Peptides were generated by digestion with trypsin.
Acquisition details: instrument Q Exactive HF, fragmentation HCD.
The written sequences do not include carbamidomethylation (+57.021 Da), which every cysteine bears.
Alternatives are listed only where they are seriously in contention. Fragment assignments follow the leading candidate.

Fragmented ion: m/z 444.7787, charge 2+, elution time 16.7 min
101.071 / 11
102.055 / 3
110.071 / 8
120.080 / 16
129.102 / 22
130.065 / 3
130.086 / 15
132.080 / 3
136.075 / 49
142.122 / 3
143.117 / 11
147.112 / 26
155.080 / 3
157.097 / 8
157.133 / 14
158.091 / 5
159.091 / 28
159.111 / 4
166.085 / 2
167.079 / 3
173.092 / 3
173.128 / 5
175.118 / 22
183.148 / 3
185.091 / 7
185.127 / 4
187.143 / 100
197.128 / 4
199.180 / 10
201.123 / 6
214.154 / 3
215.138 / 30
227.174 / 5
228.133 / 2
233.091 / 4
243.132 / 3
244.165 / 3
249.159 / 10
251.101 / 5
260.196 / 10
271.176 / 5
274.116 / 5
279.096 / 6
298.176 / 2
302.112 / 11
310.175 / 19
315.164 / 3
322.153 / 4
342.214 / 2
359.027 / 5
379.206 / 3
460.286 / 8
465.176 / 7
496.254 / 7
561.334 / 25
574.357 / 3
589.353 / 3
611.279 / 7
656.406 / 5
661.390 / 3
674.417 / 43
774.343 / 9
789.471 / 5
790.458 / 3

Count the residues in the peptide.
8 residues in total.

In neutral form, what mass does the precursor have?
Result 887.543 Da; calc: (m/z − 1.00728) × 2.

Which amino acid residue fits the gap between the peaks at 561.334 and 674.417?
The two peaks differ by 113.083; this matches leucine or isoleucine (L/I), residue mass 113.084.

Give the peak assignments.
* 187.143 = a2
* 674.417 = y6
* 215.138 = b2
* 561.334 = y5
* 175.118 = y1
* 460.286 = y4
* 271.176 = y2-NH3
* 656.406 = y6-H2O
* 158.091 = y1-NH3
* 197.128 = b2-H2O
* 342.214 = y3-NH3

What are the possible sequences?
TLLTTALR
Posterior probability: 98%
Could also be: none close

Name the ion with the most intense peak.
m/z: 187.143 | Ion: a2 | Description: the first 2 residues (TL), charge 1+, minus CO